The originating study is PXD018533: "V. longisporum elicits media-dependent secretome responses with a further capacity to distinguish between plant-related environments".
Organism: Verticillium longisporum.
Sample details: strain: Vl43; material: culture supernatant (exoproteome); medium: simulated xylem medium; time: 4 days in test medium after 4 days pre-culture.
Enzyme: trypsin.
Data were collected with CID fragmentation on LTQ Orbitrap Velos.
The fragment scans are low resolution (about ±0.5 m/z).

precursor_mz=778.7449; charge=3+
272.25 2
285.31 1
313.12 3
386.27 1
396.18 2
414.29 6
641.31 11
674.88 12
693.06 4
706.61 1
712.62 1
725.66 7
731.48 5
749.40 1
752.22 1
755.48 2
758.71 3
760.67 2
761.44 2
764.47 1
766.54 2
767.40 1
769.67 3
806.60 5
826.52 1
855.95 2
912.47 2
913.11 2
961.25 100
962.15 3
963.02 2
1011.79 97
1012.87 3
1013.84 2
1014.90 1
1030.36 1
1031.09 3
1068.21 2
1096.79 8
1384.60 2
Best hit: AAGITPLVNLPGVGENYQDHIR (90%)
Elemental formula: C103H164N30O32; Monoisotopic mass: 2333.2128 Da; Explained intensity: 83%; Cleavages seen: 7 of 21; Measured neutral mass: 2333.213 Da
Assignments: b4 (313.12), b5-H2O (396.18), b5 (414.29), y17(3+) (641.31), y18(3+) (674.88), y12(2+) (693.06), y20(3+) (731.48), y14(2+) (806.60), y15(2+) (855.95), y16(2+) (912.47), y17(2+) (961.25), y18(2+) (1011.79), y20(2+) (1096.79), y12 (1384.60)